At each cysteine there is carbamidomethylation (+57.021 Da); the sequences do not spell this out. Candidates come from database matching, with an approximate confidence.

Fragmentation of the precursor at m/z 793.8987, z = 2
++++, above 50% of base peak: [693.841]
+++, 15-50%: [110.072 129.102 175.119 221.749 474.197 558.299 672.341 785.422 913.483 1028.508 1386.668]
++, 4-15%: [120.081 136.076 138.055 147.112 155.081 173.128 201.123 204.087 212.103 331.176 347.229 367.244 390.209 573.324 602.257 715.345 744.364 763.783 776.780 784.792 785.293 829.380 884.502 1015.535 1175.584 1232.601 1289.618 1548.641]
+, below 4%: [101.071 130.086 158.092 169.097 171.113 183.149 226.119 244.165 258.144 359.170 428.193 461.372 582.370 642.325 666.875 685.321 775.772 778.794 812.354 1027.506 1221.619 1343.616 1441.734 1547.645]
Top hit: VTPGGFDQINPATNR
Posterior probability: 99%
Mods: none
Elemental formula: C68H107N21O23
Calculated mass: 1585.7849 Da
Precursor mass error: -1.3 ppm
Explained intensity: 61%
Backbone bonds with an ion: 12 of 14
Protein's organism: Homo sapiens
Order not shown by the fragments: P11-A12, T13-N14
Labelled peaks: 101.071: immonium Q | 120.081: immonium F | 155.081: PG internal | 158.092: y1-NH3 | 169.097: PA internal | 173.128: a2 | 175.119: y1 | 201.123: b2 | 212.103: NP internal | 359.170: PGGF internal | 390.209: y3 | 474.197: PGGFD internal | 558.299: y5 | 602.257: PGGFDQ internal | 672.341: y6 | 685.321: y13-NH3++ | 693.841: y13++ | 744.364: y14++ | 785.422: y7 | 913.483: y8 | 1028.508: y9 | 1175.584: y10 | 1232.601: y11 | 1289.618: y12 | 1386.668: y13

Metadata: The biological material was derived from Homo sapiens. Conditions of this sample: material: kidney tissue; method: LC-MS/MS, Q Exactive HF. Peptide fragmentation: HCD.